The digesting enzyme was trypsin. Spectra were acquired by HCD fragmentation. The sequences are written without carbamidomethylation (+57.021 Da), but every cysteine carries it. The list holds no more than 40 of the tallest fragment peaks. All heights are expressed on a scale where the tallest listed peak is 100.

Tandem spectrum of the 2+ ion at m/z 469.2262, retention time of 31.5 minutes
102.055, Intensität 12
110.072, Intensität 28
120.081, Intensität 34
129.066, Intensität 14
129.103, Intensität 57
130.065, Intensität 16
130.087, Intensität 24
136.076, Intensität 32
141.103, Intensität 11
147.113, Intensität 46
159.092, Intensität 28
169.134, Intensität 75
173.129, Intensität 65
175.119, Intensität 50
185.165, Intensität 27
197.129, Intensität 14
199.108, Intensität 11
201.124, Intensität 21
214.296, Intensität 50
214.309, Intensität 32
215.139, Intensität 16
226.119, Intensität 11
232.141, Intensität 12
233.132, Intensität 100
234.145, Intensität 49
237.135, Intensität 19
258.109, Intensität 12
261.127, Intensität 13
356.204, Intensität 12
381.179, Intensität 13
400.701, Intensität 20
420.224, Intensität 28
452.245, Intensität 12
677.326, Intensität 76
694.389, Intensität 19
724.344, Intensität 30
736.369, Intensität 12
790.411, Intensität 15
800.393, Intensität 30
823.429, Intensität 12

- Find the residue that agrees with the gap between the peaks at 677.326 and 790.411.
  Subtraction gives 113.085, which matches the residue mass of leucine or isoleucine (L/I) (113.084).

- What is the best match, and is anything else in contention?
  M[+15.9949]LGAEWSK
Chance of being right: 99%
Runners-up: none close

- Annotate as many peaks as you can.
  147.113: y1 | 234.145: y2 | 420.224: y3 | 677.326: y6 | 790.411: y7 | 261.127: b2 | 129.103: y1-H2O | 130.087: y1-NH3 | 197.129: b2-CH4SO | 233.132: a2 | 258.109: int GAE | 102.055: imm. E | 159.092: imm. W